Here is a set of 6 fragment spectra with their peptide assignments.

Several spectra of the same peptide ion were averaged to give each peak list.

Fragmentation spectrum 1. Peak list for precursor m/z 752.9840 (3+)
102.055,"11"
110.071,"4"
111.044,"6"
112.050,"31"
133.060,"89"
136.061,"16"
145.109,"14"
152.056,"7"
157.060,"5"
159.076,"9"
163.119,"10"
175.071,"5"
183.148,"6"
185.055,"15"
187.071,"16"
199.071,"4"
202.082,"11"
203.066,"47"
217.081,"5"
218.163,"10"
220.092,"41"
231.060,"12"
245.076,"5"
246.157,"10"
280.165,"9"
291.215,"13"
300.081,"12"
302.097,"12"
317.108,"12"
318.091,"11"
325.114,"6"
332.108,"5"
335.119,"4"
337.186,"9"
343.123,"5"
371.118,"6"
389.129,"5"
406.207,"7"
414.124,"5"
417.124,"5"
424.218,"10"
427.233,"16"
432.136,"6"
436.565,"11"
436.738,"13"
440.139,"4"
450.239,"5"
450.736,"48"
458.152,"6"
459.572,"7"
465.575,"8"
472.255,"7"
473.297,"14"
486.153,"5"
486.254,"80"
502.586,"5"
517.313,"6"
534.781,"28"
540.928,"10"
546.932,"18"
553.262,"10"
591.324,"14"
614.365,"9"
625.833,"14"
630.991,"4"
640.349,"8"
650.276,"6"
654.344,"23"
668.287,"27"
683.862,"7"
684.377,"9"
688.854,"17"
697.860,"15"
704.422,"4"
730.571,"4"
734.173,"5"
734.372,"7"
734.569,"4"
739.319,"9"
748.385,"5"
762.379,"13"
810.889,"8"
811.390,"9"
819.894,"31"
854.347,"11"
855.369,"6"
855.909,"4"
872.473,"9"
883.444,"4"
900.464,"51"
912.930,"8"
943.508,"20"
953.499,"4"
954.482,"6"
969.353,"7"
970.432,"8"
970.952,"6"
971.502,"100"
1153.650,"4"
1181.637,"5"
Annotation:
133.06	y1+
220.09	y2+
335.12	y3+
246.16	b1+
473.30	b3+
900.46	b7+
450.74	b7++
971.50	b8+
486.25	b8++
534.78	b9++
1181.64	b10+
591.32	b10++
202.08	y2-H2O+
203.07	y2-NH3+
317.11	y3-H2O+
318.09	y3-NH3+
432.14	y4-H2O+
883.44	b7-NH3+
953.50	b8-H2O+
954.48	b8-NH3+
625.83	b11-H3PO4++
654.34	b12-H3PO4++
697.86	b13-H3PO4++
762.38	b14-H3PO4++
819.89	b15-H3PO4++
912.93	b17-H3PO4++
970.43	b18-H3PO4++
218.16	a1+
872.47	a7+
943.51	a8+
1153.65	a10+
159.08	int. DA-CO
187.07	int. DA
199.07	int. SE-H2O
217.08	int. SE
231.06	int. DD
245.08	int. ED
302.10	int. DAD
332.11	int. SED
389.13	int. GSED
417.12	int. DADD
102.06	imm E
145.11	cleaved tag
Proposed sequence: (itraq4)-TARPNSEAPLS(ph)GSEDADDSN
Match probability: 98%
Chemical formula: C83[13C]3H138N26[15N]O42P; Species: Mus musculus; Residues whose order the peaks leave open: A2-R3, P4-E7, S11-D17

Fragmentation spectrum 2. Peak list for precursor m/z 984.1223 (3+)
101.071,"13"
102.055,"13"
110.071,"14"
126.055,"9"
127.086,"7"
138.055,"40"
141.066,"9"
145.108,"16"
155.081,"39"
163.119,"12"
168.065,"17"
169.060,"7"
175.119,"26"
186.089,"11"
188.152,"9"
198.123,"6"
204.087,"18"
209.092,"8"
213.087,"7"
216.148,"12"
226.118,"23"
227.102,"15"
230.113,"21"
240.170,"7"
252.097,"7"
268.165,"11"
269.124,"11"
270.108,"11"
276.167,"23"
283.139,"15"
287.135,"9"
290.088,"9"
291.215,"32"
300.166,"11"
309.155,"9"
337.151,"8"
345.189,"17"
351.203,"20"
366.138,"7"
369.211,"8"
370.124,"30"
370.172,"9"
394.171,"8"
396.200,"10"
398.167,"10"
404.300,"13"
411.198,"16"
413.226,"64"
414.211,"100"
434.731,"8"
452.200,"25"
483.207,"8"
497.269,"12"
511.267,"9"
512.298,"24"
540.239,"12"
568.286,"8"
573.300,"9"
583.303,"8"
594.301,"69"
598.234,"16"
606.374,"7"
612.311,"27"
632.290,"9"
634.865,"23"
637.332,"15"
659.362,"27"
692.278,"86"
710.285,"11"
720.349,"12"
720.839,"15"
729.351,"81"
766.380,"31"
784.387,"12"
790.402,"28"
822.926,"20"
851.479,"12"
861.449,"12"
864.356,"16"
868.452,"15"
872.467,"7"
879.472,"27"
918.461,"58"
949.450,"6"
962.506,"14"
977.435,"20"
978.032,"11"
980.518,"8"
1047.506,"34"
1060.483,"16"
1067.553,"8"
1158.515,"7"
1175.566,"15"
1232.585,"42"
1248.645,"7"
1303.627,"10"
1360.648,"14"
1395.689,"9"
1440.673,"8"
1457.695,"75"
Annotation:
175.12	y1+
276.17	y2+
413.23	y3+
512.30	y4+
659.36	y5+
790.40	y6+
861.45	y7+
918.46	y8+
1047.51	y9+
1175.57	y10+
1232.59	y11+
1303.63	y12+
1360.65	y13+
1457.70	y14+
729.35	y14++
216.15	b1+
345.19	b2+
710.29	b5+
864.36	b7+
396.20	y3-NH3+
1440.67	y14-NH3+
720.35	y14-H2O++
720.84	y14-NH3++
414.21	b3-H3PO4+
511.27	b4-H3PO4+
612.31	b5-H3PO4+
692.28	b5-H2O+
766.38	b7-H3PO4+
879.47	b8-H3PO4+
980.52	b9-H3PO4+
1060.48	b9-H2O+
1395.69	b13-H3PO4+
188.15	a1+
127.09	int. PG-CO
155.08	int. PG
186.09	int. QG
209.09	int. EP-H2O
226.12	int. PGA
227.10	int. EP
230.11	int. TQ
268.17	int. PGL
269.12	int. TQG-H2O
283.14	int. PGAG
287.14	int. TQG
369.21	int. TPGL
411.20	int. PGAGQ
497.27	int. PGLTQ
540.24	int. PGAGQE
101.07	imm Q
102.06	imm E
110.07	imm H
145.11	cleaved tag
Proposed sequence: (itraq4)-AES(ph)PTPGLTQGTEPGAGQEGAMFVHTR
Match probability: 99%
Chemical formula: C119[13C]3H193N35[15N]O45PS; Species: Mus musculus; Residues whose order the peaks leave open: S3-T5, P6-G7, L8-E13

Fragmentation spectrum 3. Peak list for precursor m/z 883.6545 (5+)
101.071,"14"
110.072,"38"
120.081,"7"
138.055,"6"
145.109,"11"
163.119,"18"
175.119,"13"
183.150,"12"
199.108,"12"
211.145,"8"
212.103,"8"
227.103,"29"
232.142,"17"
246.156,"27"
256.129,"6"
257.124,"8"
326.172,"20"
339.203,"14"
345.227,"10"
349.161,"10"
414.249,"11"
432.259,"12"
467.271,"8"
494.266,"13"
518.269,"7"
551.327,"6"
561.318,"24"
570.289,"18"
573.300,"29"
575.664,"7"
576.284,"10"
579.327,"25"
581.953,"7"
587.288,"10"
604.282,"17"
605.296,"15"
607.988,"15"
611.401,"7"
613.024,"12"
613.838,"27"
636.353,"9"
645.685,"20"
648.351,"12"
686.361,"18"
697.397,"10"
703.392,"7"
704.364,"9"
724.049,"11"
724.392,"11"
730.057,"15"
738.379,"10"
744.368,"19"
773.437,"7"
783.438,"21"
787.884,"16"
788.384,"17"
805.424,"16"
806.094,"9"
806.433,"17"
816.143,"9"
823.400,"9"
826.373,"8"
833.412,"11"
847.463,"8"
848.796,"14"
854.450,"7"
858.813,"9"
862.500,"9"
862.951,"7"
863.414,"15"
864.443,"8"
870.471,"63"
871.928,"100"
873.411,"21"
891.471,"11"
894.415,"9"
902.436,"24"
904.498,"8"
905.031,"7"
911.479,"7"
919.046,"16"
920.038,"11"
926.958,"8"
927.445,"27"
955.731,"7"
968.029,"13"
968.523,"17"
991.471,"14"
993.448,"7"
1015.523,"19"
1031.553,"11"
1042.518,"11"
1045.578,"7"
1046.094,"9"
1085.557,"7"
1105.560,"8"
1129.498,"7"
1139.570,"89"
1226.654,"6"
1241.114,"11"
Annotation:
175.12	y1+
246.16	y2+
573.30	y5+
783.44	y7+
870.47	y8+
1042.52	y10+
1139.57	y11+
570.29	y11++
744.37	y14++
787.88	y15++
823.40	y16++
871.93	y17++
232.14	b1+
345.23	b2+
432.26	b3+
579.33	b4+
805.42	b6+
904.50	b7+
911.48	b13++
607.99	b13+++
968.03	b14++
645.69	b14+++
806.09	b19+++
848.80	b20+++
891.47	b21+++
863.41	y17-NH3++
926.96	y18-H2O++
927.45	y18-NH3++
991.47	y19-NH3++
414.25	b3-H2O+
561.32	b4-H2O+
1226.65	b10-H3PO4+
613.84	b10-H3PO4++
862.50	b13-H3PO4++
551.33	a4+
183.15	int. IP-CO
199.11	int. PT
211.15	int. IP
212.10	int. PN
227.10	int. PE
256.13	int. PAS
257.12	int. QQ
326.17	int. PEV
339.20	int. QIP
349.16	int. PNH
604.28	int. PASPNH
611.40	int. PK(itraq4)QI
101.07	imm Q
110.07	imm H
120.08	imm F
145.11	cleaved tag
788.38	y15++ M+1
806.43	b19+++ M+1
968.52	b14++ M+1
Proposed sequence: (itraq4)-SISFPEVPRS(ph)PK(itraq4)QIPSSPLQQPASPNHPGDSPLPTEAR
Match probability: 99%
Chemical formula: C186[13C]6H306N53[15N]2O62P; Species: Mus musculus; Residues whose order the peaks leave open: P5-E6, P8-Q13, P15-L19, P25-H27, G29-D30, P32-L33, P34-E36

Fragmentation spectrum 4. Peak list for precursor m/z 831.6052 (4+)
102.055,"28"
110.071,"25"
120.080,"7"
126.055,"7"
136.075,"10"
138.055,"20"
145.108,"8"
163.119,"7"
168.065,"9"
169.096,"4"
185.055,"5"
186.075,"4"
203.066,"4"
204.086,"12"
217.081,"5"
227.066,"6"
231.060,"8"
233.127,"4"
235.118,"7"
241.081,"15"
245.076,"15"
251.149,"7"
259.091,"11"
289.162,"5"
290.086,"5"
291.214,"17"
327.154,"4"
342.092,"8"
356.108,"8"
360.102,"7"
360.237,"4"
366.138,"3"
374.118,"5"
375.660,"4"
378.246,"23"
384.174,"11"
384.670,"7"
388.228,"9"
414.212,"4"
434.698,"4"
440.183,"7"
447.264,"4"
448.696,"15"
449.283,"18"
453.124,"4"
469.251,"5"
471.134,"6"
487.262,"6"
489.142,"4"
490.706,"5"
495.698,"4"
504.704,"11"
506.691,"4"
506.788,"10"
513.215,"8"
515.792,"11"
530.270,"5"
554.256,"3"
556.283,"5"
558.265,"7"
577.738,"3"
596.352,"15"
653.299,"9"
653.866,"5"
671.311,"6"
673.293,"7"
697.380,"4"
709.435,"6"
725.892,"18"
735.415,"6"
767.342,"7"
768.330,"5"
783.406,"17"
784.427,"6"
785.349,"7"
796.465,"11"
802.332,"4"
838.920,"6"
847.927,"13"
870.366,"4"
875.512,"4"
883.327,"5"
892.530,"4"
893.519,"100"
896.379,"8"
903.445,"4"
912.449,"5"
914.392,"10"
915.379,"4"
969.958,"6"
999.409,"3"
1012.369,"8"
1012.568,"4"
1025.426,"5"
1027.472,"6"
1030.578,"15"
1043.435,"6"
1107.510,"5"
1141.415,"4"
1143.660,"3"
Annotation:
291.21	y1+
378.25	y2+
449.28	y3+
596.35	y4+
709.44	y5+
796.47	y6+
893.52	y7+
447.26	y7++
1030.58	y8+
515.79	y8++
1143.66	y9+
653.87	y10++
697.38	y11++
725.89	y12++
783.41	y13++
847.93	y14++
912.45	y15++
969.96	y16++
1027.47	y17++
289.16	b2+
487.26	b4+
883.33	b7+
1012.37	b8+
1141.42	b9+
360.24	y2-H2O+
875.51	y7-H2O+
1012.57	y8-H2O+
506.79	y8-H2O++
838.92	y14-H2O++
903.45	y15-H2O++
469.25	b4-H2O+
556.28	b5-H3PO4+
671.31	b6-H3PO4+
785.35	b7-H3PO4+
914.39	b8-H3PO4+
1043.44	b9-H3PO4+
203.07	int. DD-CO
217.08	int. ED-CO
227.07	int. ED-H2O
231.06	int. DD
235.12	int. HP
241.08	int. EE-H2O
245.08	int. ED
251.15	int. LH
259.09	int. EE
342.09	int. EDD-H2O
356.11	int. EED-H2O
360.10	int. EDD
374.12	int. EED
414.21	int. YLH
489.14	int. EEDD
102.06	imm E
110.07	imm H
120.08	imm F
136.08	imm Y
145.11	cleaved tag
Proposed sequence: (itraq4)-SGPTS(ph)DNEEEDDEEDGSYLHPSLFASK(itraq4)
Match probability: 95%
Other contenders: (itraq4)-SGPT(ph)SDNEEEDDEEDGSYLHPSLFASK(itraq4) [5%]
Chemical formula: C131[13C]6H204N33[15N]2O59P; Species: Mus musculus; Residues whose order the peaks leave open: S1-G2, P3-T4, S5-N7

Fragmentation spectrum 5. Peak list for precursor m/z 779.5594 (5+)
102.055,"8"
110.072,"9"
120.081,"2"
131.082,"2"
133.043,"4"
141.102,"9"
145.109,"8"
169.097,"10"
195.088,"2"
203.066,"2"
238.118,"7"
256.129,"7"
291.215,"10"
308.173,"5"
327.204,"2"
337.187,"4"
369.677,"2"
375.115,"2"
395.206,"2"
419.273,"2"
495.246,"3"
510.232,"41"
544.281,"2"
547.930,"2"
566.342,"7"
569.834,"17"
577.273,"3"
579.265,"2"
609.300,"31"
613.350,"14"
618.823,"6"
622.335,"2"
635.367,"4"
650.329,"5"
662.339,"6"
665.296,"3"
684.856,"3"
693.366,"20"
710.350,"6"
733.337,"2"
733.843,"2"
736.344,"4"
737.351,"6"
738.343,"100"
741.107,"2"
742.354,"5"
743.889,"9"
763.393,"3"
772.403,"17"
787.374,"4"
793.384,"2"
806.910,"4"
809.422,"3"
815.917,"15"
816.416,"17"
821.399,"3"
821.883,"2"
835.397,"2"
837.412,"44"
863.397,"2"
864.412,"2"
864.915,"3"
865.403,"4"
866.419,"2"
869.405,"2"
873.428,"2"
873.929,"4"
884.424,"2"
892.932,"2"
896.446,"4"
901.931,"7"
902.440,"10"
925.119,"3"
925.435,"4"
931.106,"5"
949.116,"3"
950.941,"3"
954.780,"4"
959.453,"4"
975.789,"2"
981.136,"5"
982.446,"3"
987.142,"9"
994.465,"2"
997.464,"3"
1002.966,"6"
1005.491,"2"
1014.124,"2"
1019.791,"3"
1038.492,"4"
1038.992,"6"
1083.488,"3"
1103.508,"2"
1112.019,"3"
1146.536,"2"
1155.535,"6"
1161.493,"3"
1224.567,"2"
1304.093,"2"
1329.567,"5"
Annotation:
291.22	y1+
419.27	y2+
566.34	y3+
733.34	y4+
618.82	y8++
662.34	y9++
742.35	y10++
495.25	y10+++
821.40	y12++
547.93	y12+++
864.92	y13++
950.94	y15++
1019.79	y27+++
308.17	b1+
395.21	b2+
510.23	b3+
609.30	b4+
738.34	b5+
837.41	b6+
1005.49	b8+
787.37	b14++
896.45	b16++
997.46	b18++
1083.49	b20++
1155.54	b22++
1329.57	b25++
635.37	y4-H3PO4+
569.83	y8-H3PO4++
613.35	y9-H3PO4++
693.37	y10-H3PO4++
733.84	y10-NH3++
815.92	y13-H3PO4++
873.43	y14-H3PO4++
901.93	y15-H3PO4++
959.45	y16-H3PO4++
1002.97	y17-H3PO4++
1038.49	y18-H3PO4++
1112.02	y19-H3PO4++
1146.54	b22-H2O++
710.35	a5+
809.42	a6+
141.10	int. PA-CO
169.10	int. PA
195.09	int. GH
203.07	int. SD
238.12	int. PAS-H2O
256.13	int. PAS
375.12	int. SDGD
102.06	imm E
110.07	imm H
120.08	imm F
133.04	imm C(cam)
145.11	cleaved tag
816.42	y13-H3PO4++ M+1
865.40	y13++ M+1
873.93	y14-H3PO4++ M+1
902.44	y15-H3PO4++ M+1
1038.99	y18-H3PO4++ M+1
Proposed sequence: (itraq4)-YSDVEVPASVTGHSFASDGDSGTC(cam)SPLRHS(ph)FQK(itraq4)
Match probability: 99%
Chemical formula: C158[13C]6H250N45[15N]2O59PS; Species: Mus musculus; Residues whose order the peaks leave open: P7-A8, S9-S14, F15-A16, S17-D18, G19-D20, P26-H29

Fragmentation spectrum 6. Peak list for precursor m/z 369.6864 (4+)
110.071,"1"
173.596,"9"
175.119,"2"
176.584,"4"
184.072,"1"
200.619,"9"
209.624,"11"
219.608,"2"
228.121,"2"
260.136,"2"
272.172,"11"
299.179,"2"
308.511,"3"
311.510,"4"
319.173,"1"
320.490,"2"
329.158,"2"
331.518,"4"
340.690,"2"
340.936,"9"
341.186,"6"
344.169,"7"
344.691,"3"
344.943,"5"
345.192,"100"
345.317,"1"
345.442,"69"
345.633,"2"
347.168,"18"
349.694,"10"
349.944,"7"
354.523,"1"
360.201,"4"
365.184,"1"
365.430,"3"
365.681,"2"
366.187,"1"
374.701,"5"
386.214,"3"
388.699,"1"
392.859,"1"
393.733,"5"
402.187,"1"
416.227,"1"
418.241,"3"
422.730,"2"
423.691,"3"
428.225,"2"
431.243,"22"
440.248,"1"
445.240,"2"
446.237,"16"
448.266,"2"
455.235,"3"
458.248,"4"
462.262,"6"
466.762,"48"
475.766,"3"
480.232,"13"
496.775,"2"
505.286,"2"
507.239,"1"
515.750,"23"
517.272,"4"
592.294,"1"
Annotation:
175.12	y1+
272.17	y2+
386.21	y3+
423.69	y6++
480.23	y7++
320.49	y7+++
515.75	y8++
344.17	y8+++
260.14	b1+
347.17	b2+
446.24	b3+
517.27	b4+
393.73	b6++
462.26	b7++
308.51	b7+++
402.19	b9+++
455.24	y4-H3PO4+
228.12	y4-H3PO4++
592.29	y5-H3PO4+
374.70	y6-H3PO4++
431.24	y7-H3PO4++
466.76	y8-H3PO4++
507.24	y8-NH3++
329.16	b2-H2O+
428.23	b3-H2O+
496.78	b8-H3PO4++
319.17	a2+
418.24	a3+
345.19	p-H3PO4++++
365.18	p-H2O++++
365.43	p-NH3++++
110.07	imm H
345.44	p-H3PO4++++ M+1
365.68	p-NH3++++ M+1
Proposed sequence: (itraq4)-DSVALRHS(ph)NPR
Match probability: 99%
Chemical formula: C55[13C]3H99N21[15N]O21P; Species: Mus musculus; Residues whose order the peaks leave open: none

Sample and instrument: The sample originates from Mus musculus. The spectra were recorded with HCD fragmentation.